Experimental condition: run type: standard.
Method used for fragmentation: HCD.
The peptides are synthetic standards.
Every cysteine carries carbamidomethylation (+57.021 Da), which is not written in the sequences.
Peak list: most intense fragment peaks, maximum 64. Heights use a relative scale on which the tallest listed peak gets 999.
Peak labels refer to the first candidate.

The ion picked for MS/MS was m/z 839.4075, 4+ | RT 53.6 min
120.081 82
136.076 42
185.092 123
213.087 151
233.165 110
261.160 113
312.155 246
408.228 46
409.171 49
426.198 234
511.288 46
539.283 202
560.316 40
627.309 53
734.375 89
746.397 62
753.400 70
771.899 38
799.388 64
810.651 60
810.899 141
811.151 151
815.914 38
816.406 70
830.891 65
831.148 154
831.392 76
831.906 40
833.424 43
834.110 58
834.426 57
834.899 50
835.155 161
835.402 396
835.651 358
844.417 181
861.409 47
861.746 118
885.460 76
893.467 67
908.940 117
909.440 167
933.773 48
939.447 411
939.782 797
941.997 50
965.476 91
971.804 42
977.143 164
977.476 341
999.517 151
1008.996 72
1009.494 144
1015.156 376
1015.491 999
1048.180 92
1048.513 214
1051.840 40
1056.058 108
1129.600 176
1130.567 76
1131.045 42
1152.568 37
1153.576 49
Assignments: {"imm. F": 120.081, "imm. Y": 136.076, "a2": 185.092, "b2": 213.087, "b3": 312.155, "b4-NH3": 409.171, "b4": 426.198, "a5": 511.288, "b5": 539.283, "y5": 560.316, "y10^2": 627.309, "y12^2": 734.375, "y6": 746.397, "y20^3": 799.388, "y27^4": 810.651, "y27^4 isotope": 810.899, "y27^4 2nd isotope": 811.151, "y13^2": 815.914, "parent-H2O^4": 834.899, "parent-NH3^4": 835.155, "parent-NH3^4 isotope": 835.402, "parent-NH3^4 2nd isotope": 835.651, "y14^2": 844.417, "y21^3": 861.409, "y21^3 isotope": 861.746, "y7": 893.467, "y15^2": 908.940, "y15^2 isotope": 909.440, "y23^3": 939.447, "y23^3 isotope": 939.782, "y16^2": 965.476, "y24^3": 977.143, "y24^3 isotope": 977.476, "y17^2": 1008.996, "y17^2 isotope": 1009.494, "y25^3": 1015.156, "y25^3 isotope": 1015.491, "y26^3": 1048.180, "y26^3 isotope": 1048.513, "y9": 1152.568, "y9 isotope": 1153.576}
First choice: DPVNISFWHNQSLEGYTLTCVFWKEGAR, probability 99%
Mods: only the fixed ones | Elemental formula: C153H220N40O44S | Cleavages seen: 18 of 27 | Measured neutral mass: 3353.601 Da | Residues whose order the peaks leave open: S6-F7, H9-Q11, T17-L18, C20-V21, K24-R28